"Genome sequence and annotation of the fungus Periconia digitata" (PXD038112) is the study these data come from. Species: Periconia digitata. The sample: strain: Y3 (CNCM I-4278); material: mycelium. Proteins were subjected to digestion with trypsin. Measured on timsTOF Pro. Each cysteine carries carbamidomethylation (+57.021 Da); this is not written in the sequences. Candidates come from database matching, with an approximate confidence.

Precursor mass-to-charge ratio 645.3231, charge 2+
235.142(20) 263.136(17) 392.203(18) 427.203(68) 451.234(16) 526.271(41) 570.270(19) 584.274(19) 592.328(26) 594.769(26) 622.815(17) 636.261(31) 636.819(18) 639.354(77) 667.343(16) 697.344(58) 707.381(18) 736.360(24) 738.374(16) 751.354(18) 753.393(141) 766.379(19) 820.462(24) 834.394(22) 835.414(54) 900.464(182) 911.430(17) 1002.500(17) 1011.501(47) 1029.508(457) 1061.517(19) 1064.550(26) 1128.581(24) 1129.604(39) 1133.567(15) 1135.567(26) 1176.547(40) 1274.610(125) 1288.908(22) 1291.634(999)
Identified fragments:
  584.27 y5
  697.34 y6
  834.39 y7
  1061.52 y9
  1176.55 y10
  636.82 p-NH3++
Suggested sequence: IDNLHIIDEAH (75%)